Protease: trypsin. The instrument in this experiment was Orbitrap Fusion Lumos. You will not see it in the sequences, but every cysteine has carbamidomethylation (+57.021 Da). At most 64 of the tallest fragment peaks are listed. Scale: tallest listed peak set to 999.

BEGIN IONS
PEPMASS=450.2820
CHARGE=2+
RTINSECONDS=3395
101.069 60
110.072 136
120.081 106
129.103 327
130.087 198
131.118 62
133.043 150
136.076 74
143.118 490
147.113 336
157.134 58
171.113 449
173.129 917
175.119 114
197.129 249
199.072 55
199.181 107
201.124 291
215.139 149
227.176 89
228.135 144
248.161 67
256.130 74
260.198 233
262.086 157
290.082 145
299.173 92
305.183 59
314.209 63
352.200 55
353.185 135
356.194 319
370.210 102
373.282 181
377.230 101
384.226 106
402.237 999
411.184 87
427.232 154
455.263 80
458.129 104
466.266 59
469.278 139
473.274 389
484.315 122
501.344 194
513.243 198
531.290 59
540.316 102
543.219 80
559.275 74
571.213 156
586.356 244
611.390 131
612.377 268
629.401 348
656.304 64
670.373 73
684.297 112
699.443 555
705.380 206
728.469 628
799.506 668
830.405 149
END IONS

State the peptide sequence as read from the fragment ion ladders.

Taking the precursor at m/z 450.2820 with its charge of 2+, we get a neutral mass of 898.549 Da.

With water plus a proton (19.018) as the starting point, the y ladder from the C-terminus reads:
y1 147.113: +128.095 = K
y2 248.161: +101.048 = T
y3 305.183: +57.022 = G
y4 402.237: +97.054 = P
y5 473.274: +71.037 = A
y6 586.356: +113.082 = L/I
y7 699.443: +113.087 = L/I
Delta mass, final y ion to intact peptide (MH+): 200.11 = a gap, perhaps L/I + S, or T + V

b ladder (N-terminus first), start = proton (1.007):
b2 201.124: +200.117 = a gap, perhaps L/I + S, or T + V
b3 314.209: +113.085 = L/I

That gives <200.117>LLAPGTK; these steps do not settle the rest. Leu and Ile weigh the same, so both are written L.

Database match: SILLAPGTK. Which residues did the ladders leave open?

SI accounts for the 200.117 gap (calc. 200.116).
Calculated mass 898.549 Da; observed 898.549 Da.

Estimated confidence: very strong
Peak assignments:
147.113 y1
248.161 y2
305.183 y3
402.237 y4
473.274 y5
586.356 y6
699.443 y7
201.124 b2
314.209 b3
129.103 y1-H2O
130.087 y1-NH3
384.226 y4-H2O
455.263 y5-H2O
228.135 y5-H2O++
173.129 a2
256.130 int. PGT